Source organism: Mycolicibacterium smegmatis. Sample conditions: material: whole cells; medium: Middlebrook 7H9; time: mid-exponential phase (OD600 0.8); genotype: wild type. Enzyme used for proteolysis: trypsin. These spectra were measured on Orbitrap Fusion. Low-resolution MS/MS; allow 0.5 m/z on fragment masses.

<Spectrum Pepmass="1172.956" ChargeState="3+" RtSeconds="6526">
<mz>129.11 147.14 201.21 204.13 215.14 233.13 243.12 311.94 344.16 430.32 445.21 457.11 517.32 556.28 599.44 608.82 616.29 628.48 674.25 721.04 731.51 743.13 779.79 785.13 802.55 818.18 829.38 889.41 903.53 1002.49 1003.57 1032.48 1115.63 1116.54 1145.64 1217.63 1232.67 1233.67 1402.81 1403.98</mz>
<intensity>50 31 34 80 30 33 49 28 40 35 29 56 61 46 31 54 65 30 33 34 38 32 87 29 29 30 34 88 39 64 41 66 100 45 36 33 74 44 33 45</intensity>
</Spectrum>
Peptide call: KAMLQDMAILTGGQVISEEVGLSLETADVSLLGK, 99%
Formula: C152H262N38O52S2
Matched intensity: 64%
Bonds covered: 17 of 33
Protein match: Chaperonin GroEL 2 (groEL2, A0QQU5)
Protein positions: 284-317
Precursor neutral mass: 3515.846 Da
Stretches of unproven order: K1-D6, M7-A8, G12-V20, G21-L22
Assigned peaks:
m/z 129.11: y1-H2O
m/z 147.14: y1
m/z 204.13: y2
m/z 344.16: b6^2+
m/z 430.32: y4
m/z 445.21: b8^2+
m/z 517.32: y5
m/z 608.82: b11^2+
m/z 616.29: y6
m/z 628.48: b12-H2O^2+
m/z 731.51: y7
m/z 802.55: y8
m/z 889.41: b8
m/z 903.53: y9
m/z 1002.49: b9
m/z 1003.57: b9 isotope
m/z 1032.48: y10
m/z 1115.63: b10
m/z 1116.54: b10 isotope
m/z 1145.64: y11
m/z 1232.67: y12
m/z 1233.67: y12 isotope
m/z 1402.81: y14